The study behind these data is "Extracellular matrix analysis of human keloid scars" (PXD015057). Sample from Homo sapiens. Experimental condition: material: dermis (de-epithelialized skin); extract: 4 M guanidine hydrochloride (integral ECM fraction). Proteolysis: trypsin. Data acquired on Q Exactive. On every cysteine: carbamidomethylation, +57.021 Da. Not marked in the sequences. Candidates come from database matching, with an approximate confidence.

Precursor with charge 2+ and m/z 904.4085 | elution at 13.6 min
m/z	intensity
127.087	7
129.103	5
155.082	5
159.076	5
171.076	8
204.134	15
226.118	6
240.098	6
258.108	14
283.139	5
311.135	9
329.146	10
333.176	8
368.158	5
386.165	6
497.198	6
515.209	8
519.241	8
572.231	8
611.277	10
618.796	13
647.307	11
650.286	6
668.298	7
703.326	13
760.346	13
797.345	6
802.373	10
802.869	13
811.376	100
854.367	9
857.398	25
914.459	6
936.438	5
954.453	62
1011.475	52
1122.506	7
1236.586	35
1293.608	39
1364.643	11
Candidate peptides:
1) GEP(ox)GSAGPQGPPGPSGEEGK - likely, 70%
Annotated peaks:
811.376 y18 2+
954.453 y10
1011.475 y11
1293.608 y14
1236.586 y13
857.398 y9
204.134 y2
258.108 internal-P(ox)GS
618.796 y13 2+
703.326 y7
760.346 y8
802.869 y18-NH3 2+
1364.643 y15
647.307 y14 2+
329.146 internal-P(ox)GSA
802.373 y18-H2O 2+
854.367 b10
519.241 y5
515.209 b6
333.176 y3
572.231 b7
171.076 internal-P(ox)G
1122.506 y12-NH3
127.087 internal-GP-CO
386.165 internal-P(ox)GSAG
226.118 internal-PQ
497.198 b6-H2O
240.098 internal-P(ox)GS-H2O
797.345 b9
283.139 internal-GPQ
155.082 internal-GP
159.076 a2
129.103 y1-H2O
936.438 y10-H2O